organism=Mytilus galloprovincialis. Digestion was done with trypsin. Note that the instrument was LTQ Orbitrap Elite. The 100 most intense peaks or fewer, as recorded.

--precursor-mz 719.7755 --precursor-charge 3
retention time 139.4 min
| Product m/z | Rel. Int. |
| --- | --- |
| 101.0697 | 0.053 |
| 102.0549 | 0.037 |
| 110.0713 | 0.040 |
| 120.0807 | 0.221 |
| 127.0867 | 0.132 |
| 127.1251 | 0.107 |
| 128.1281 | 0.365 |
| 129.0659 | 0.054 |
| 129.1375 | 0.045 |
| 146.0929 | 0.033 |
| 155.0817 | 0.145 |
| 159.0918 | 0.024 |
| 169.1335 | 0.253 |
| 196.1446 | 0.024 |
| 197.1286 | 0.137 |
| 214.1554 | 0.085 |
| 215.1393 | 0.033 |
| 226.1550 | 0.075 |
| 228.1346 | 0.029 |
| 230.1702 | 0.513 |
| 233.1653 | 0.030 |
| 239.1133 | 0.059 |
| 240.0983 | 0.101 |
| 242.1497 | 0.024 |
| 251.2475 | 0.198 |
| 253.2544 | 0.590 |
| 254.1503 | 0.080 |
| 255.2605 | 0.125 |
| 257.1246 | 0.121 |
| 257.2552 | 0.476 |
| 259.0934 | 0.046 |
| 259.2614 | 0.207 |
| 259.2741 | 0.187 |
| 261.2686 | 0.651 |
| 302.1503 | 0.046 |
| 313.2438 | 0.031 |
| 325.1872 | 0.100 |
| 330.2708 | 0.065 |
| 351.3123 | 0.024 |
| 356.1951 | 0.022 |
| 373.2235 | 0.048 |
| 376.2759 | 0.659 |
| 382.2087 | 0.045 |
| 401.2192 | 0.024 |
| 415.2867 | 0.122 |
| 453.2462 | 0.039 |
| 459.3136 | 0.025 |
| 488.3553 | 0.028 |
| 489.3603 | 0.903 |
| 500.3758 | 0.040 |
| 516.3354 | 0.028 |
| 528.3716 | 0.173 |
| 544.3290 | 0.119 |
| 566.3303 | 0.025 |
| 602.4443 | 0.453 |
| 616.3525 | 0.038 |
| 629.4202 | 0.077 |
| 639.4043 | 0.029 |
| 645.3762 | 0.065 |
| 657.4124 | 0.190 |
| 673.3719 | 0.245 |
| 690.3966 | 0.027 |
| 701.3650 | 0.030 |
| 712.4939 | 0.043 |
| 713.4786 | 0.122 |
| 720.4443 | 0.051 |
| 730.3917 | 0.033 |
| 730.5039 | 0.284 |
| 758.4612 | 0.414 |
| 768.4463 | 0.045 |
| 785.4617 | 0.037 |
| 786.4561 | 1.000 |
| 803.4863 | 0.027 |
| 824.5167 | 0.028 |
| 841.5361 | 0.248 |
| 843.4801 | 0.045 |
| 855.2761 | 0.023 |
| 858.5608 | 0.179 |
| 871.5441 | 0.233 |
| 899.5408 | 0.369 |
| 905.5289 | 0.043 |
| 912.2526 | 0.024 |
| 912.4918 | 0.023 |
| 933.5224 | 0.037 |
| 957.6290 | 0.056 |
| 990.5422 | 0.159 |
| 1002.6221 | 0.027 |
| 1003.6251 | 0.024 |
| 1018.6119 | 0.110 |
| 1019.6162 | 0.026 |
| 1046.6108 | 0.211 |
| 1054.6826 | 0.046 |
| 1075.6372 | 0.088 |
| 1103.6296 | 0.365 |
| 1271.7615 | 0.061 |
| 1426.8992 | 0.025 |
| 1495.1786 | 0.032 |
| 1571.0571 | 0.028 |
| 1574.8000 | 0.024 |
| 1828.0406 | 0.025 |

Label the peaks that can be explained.
101.07 [imm. Q], 102.05 [imm. E], 120.08 [imm. F], 127.09 [internal GP-CO], 127.13 [reporter ion], 128.13 [reporter ion], 129.14 [reporter ion], 155.08 [internal GP], 169.13 [internal PV-CO], 197.13 [internal PV], 214.16 [internal QI-CO], 228.13 [internal VQ], 230.17 [whole tag], 242.15 [internal QI], 254.15 [internal GPV], 257.12 [internal QQ], 259.09 [internal EE], 302.15 [internal FGP], 325.19 [internal PVQ], 356.20 [internal VQQ], 376.28 [y1+], 382.21 [internal GPVQ], 401.22 [internal FGPV], 415.29 [internal GK(+229.16)], 453.25 [internal PVQQ], 489.36 [y2+], 500.38 [a3+], 528.37 [b3+], 544.33 [internal GK(+229.16)E], 566.33 [internal PVQQI], 602.44 [y3+], 616.35 [internal K(+229.16)EE], 629.42 [a4+], 639.40 [b4-H2O+], 657.41 [b4+], 673.37 [internal GK(+229.16)EE], 712.49 [y4-H2O+], 713.48 [y4-NH3+], 730.50 [y4+], 758.46 [a5+], 768.45 [b5-H2O+], 786.46 [b5+], 841.54 [y5-NH3+], 858.56 [y5+], 871.54 [a6+], 899.54 [b6+], 957.63 [y6+], 1018.61 [a7+], 1019.62 [a7+ M+1], 1046.61 [b7+], 1054.68 [y7+], 1075.64 [a8+], 1103.63 [b8+]

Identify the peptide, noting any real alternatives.
1) IGK(+229.16)EEIFGPVQQIIK(+229.16) (99%)

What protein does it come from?
Omega-crystallin (MGAL_10B023521, A0A8B6GKQ4), residues 390 to 404.

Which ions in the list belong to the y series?
y1, y2, y3, y4, y5, y6 and y7.